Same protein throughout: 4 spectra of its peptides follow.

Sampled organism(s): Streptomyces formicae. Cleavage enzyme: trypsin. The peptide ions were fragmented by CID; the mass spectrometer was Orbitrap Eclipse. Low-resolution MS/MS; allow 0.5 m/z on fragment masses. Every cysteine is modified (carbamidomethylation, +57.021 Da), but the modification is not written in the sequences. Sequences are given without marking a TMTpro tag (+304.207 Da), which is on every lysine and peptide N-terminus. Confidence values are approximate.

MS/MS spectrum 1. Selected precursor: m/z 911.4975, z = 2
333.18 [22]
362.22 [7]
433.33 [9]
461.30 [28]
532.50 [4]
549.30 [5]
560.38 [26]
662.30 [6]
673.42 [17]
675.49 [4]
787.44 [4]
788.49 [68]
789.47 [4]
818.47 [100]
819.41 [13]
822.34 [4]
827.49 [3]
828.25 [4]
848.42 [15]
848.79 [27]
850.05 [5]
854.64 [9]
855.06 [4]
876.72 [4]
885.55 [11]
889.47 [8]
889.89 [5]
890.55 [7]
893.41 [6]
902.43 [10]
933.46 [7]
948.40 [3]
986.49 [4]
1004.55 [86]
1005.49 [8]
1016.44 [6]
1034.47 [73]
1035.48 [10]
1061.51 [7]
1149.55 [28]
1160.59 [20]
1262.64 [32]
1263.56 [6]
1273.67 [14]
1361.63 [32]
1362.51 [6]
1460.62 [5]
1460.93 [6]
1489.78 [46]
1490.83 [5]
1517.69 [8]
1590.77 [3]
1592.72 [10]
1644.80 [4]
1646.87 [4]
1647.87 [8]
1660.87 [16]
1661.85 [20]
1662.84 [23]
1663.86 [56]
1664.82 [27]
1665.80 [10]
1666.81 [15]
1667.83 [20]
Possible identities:
#1 GVVLDTDGVITDSAR | firm
Annotation:
333.18 [22] <y3>
362.22 [7] <b1>
433.33 [9] <a2>
461.30 [28] <b2>
532.50 [4] <a3>
549.30 [5] <y5>
560.38 [26] <b3>
662.30 [6] <y6>
673.42 [17] <b4>
675.49 [4] <?>
787.44 [4] <?>
788.49 [68] <b5>
789.47 [4] <b5 M+1>
818.47 [100] <y8>
819.41 [13] <y8 M+1>
822.34 [4] <?>
827.49 [3] <?>
828.25 [4] <?>
848.42 [15] <?>
848.79 [27] <?>
850.05 [5] <?>
854.64 [9] <?>
855.06 [4] <?>
876.72 [4] <?>
885.55 [11] <?>
889.47 [8] <b6>
889.89 [5] <?>
890.55 [7] <?>
893.41 [6] <?>
902.43 [10] <prec-H2O^2>
933.46 [7] <y9>
948.40 [3] <?>
986.49 [4] <b7-H2O>
1004.55 [86] <b7>
1005.49 [8] <b7 M+1>
1016.44 [6] <y10-H2O>
1034.47 [73] <y10>
1035.48 [10] <y10 M+1>
1061.51 [7] <b8>
1149.55 [28] <y11>
1160.59 [20] <b9>
1262.64 [32] <y12>
1263.56 [6] <y12 M+1>
1273.67 [14] <b10>
1361.63 [32] <y13>
1362.51 [6] <y13 M+1>
1460.62 [5] <y14>
1460.93 [6] <?>
1489.78 [46] <b12>
1490.83 [5] <b12 M+1>
1517.69 [8] <?>
1590.77 [3] <?>
1592.72 [10] <?>
1644.80 [4] <?>
1646.87 [4] <?>
1647.87 [8] <b14>
1660.87 [16] <?>
1661.85 [20] <?>
1662.84 [23] <?>
1663.86 [56] <?>
1664.82 [27] <?>
1665.80 [10] <?>
1666.81 [15] <?>
1667.83 [20] <?>

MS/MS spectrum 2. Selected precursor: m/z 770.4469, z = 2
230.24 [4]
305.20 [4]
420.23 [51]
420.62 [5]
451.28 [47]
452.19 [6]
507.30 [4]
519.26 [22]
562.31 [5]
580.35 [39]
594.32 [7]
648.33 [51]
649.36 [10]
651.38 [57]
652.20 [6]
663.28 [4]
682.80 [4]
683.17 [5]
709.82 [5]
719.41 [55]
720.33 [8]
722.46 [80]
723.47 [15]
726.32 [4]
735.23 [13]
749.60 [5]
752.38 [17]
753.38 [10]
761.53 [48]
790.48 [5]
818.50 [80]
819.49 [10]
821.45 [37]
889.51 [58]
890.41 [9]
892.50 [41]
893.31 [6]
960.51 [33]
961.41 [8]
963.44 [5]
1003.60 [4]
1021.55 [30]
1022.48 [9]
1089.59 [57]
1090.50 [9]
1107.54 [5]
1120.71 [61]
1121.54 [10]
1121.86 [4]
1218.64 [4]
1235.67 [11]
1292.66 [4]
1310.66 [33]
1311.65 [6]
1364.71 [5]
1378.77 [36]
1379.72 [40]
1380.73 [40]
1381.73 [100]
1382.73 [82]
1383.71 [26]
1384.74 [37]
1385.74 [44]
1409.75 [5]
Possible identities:
#1 DVEAVAAEK | firm
Annotation:
230.24 [4] <?>
305.20 [4] <?>
420.23 [51] <b1>
420.62 [5] <?>
451.28 [47] <y1>
452.19 [6] <y1 M+1>
507.30 [4] <?>
519.26 [22] <b2>
562.31 [5] <y2-H2O>
580.35 [39] <y2>
594.32 [7] <?>
648.33 [51] <b3>
649.36 [10] <b3 M+1>
651.38 [57] <y3>
652.20 [6] <y3 M+1>
663.28 [4] <?>
682.80 [4] <?>
683.17 [5] <?>
709.82 [5] <?>
719.41 [55] <b4>
720.33 [8] <b4 M+1>
722.46 [80] <y4>
723.47 [15] <y4 M+1>
726.32 [4] <?>
735.23 [13] <?>
749.60 [5] <?>
752.38 [17] <?>
753.38 [10] <?>
761.53 [48] <prec-H2O^2>
790.48 [5] <a5>
818.50 [80] <b5>
819.49 [10] <b5 M+1>
821.45 [37] <y5>
889.51 [58] <b6>
890.41 [9] <b6 M+1>
892.50 [41] <y6>
893.31 [6] <y6 M+1>
960.51 [33] <b7>
961.41 [8] <b7 M+1>
963.44 [5] <?>
1003.60 [4] <y7-H2O>
1021.55 [30] <y7>
1022.48 [9] <y7 M+1>
1089.59 [57] <b8>
1090.50 [9] <b8 M+1>
1107.54 [5] <?>
1120.71 [61] <y8>
1121.54 [10] <y8 M+1>
1121.86 [4] <?>
1218.64 [4] <?>
1235.67 [11] <?>
1292.66 [4] <?>
1310.66 [33] <?>
1311.65 [6] <?>
1364.71 [5] <?>
1378.77 [36] <?>
1379.72 [40] <?>
1380.73 [40] <?>
1381.73 [100] <?>
1382.73 [82] <?>
1383.71 [26] <?>
1384.74 [37] <?>
1385.74 [44] <?>
1409.75 [5] <?>

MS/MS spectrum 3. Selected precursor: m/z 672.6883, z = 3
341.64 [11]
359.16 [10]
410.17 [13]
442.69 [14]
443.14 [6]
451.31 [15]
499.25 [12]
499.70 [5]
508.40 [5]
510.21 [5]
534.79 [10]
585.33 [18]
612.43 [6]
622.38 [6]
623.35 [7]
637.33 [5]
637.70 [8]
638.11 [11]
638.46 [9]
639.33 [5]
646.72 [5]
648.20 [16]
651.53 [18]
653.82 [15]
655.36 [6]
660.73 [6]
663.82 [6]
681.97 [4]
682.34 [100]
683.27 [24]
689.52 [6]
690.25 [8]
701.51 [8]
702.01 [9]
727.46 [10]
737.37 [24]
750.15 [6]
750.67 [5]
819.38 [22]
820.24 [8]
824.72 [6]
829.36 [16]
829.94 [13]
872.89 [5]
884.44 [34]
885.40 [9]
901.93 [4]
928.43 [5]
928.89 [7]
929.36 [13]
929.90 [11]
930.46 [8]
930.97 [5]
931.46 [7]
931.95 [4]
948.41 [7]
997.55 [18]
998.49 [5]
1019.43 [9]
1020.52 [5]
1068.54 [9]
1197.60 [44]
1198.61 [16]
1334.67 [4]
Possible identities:
#1 AFDVFLAEHPPESPR | firm
Annotation:
341.64 [11] <y6^2>
359.16 [10] <y3>
410.17 [13] <y7^2>
442.69 [14] <b5^2>
443.14 [6] <?>
451.31 [15] <?>
499.25 [12] <?>
499.70 [5] <?>
508.40 [5] <?>
510.21 [5] <y9^2>
534.79 [10] <b7^2>
585.33 [18] <y5>
612.43 [6] <?>
622.38 [6] <?>
623.35 [7] <?>
637.33 [5] <?>
637.70 [8] <?>
638.11 [11] <?>
638.46 [9] <b3>
639.33 [5] <b3 M+1>
646.72 [5] <?>
648.20 [16] <?>
651.53 [18] <?>
653.82 [15] <?>
655.36 [6] <?>
660.73 [6] <?>
663.82 [6] <?>
681.97 [4] <?>
682.34 [100] <y6>
683.27 [24] <y6 M+1>
689.52 [6] <?>
690.25 [8] <?>
701.51 [8] <?>
702.01 [9] <?>
727.46 [10] <?>
737.37 [24] <b4>
750.15 [6] <?>
750.67 [5] <?>
819.38 [22] <y7>
820.24 [8] <y7 M+1>
824.72 [6] <?>
829.36 [16] <b12^2>
829.94 [13] <?>
872.89 [5] <b13^2>
884.44 [34] <b5>
885.40 [9] <b5 M+1>
901.93 [4] <?>
928.43 [5] <?>
928.89 [7] <?>
929.36 [13] <?>
929.90 [11] <?>
930.46 [8] <?>
930.97 [5] <?>
931.46 [7] <?>
931.95 [4] <?>
948.41 [7] <y8>
997.55 [18] <b6>
998.49 [5] <b6 M+1>
1019.43 [9] <y9>
1020.52 [5] <y9 M+1>
1068.54 [9] <b7>
1197.60 [44] <b8>
1198.61 [16] <b8 M+1>
1334.67 [4] <b9>

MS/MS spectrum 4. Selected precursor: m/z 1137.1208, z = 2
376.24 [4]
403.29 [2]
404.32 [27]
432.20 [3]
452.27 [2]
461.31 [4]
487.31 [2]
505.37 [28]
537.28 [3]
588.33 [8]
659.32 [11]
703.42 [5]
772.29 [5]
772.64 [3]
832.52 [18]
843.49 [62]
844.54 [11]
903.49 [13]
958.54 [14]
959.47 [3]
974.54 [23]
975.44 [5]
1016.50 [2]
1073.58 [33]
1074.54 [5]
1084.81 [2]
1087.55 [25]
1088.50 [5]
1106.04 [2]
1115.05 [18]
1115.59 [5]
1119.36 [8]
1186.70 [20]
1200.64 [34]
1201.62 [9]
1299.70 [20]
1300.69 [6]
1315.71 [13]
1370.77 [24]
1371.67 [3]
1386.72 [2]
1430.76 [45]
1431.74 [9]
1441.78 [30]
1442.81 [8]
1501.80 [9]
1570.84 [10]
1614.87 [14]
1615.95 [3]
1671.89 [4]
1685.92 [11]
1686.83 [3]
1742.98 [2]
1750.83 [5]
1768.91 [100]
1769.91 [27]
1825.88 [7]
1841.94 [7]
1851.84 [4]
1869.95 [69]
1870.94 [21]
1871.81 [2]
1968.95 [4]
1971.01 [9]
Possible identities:
#1 VTPTEAAVIEDALAGVEAGR | firm
Annotation:
376.24 [4] <a1>
403.29 [2] <?>
404.32 [27] <b1>
432.20 [3] <y4>
452.27 [2] <?>
461.31 [4] <?>
487.31 [2] <b2-H2O>
505.37 [28] <b2>
537.28 [3] <?>
588.33 [8] <y6>
659.32 [11] <y7>
703.42 [5] <b4>
772.29 [5] <y8>
772.64 [3] <?>
832.52 [18] <b5>
843.49 [62] <y9>
844.54 [11] <y9 M+1>
903.49 [13] <b6>
958.54 [14] <y10>
959.47 [3] <y10 M+1>
974.54 [23] <b7>
975.44 [5] <b7 M+1>
1016.50 [2] <?>
1073.58 [33] <b8>
1074.54 [5] <b8 M+1>
1084.81 [2] <?>
1087.55 [25] <y11>
1088.50 [5] <y11 M+1>
1106.04 [2] <?>
1115.05 [18] <?>
1115.59 [5] <?>
1119.36 [8] <?>
1186.70 [20] <b9>
1200.64 [34] <y12>
1201.62 [9] <y12 M+1>
1299.70 [20] <y13>
1300.69 [6] <y13 M+1>
1315.71 [13] <b10>
1370.77 [24] <y14>
1371.67 [3] <y14 M+1>
1386.72 [2] <?>
1430.76 [45] <b11>
1431.74 [9] <b11 M+1>
1441.78 [30] <y15>
1442.81 [8] <y15 M+1>
1501.80 [9] <b12>
1570.84 [10] <y16>
1614.87 [14] <b13>
1615.95 [3] <b13 M+1>
1671.89 [4] <y17>
1685.92 [11] <b14>
1686.83 [3] <b14 M+1>
1742.98 [2] <b15>
1750.83 [5] <y18-H2O>
1768.91 [100] <y18>
1769.91 [27] <y18 M+1>
1825.88 [7] <?>
1841.94 [7] <b16>
1851.84 [4] <y19-H2O>
1869.95 [69] <y19>
1870.94 [21] <y19 M+1>
1871.81 [2] <?>
1968.95 [4] <?>
1971.01 [9] <b17>

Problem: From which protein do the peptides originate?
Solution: Beta-phosphoglucomutase (KY5_7209, A0A291QL20).

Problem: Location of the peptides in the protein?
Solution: GVVLDTDGVITDSAR (11-25), AFDVFLAEHPPESPR (34-48), DVEAVAAEK (87-95), VTPTEAAVIEDALAGVEAGR (182-201).

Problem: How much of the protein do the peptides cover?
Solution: Coverage: 59 of 245 residues, 24%.